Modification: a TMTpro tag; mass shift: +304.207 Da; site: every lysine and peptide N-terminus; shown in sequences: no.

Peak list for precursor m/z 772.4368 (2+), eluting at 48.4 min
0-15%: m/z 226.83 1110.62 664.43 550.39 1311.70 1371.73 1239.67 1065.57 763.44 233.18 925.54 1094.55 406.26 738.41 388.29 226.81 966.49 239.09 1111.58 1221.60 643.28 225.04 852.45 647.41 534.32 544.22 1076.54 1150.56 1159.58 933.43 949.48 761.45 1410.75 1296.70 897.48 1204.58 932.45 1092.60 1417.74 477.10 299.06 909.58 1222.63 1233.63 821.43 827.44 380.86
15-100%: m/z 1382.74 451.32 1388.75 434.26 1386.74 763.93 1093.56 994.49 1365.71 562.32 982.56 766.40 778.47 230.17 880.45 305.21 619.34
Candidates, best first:
1) EQGFNNVK (confidence 99%)
Formula: C56[13C]14H112N14[15N]4O20
Theoretical neutral mass: 1542.8651 Da
Bond coverage: 7 of 7
Ions assigned: 451.32 y1 +K | 550.39 y2 +V | 664.43 y3 +N | 778.47 y4 +N | 925.54 y5 +F | 982.56 y6 +G | 1110.62 y7 +Q | 434.26 b1 +E | 562.32 b2 +Q | 619.34 b3 +G | 766.40 b4 +F | 880.45 b5 +N | 994.49 b6 +N | 1093.56 b7 +V | 647.41 y3-NH3 | 761.45 y4-NH3 | 1076.54 b7-NH3 | 406.26 a1 | 534.32 a2 | 738.41 a4 | 852.45 a5 | 966.49 a6 | 1065.57 a7 | 763.44 precursor-H2O^2+ | 763.93 precursor-NH3^2+ | 305.21 whole tag

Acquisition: The sample was digested using trypsin. Which instrument? Orbitrap Fusion Lumos.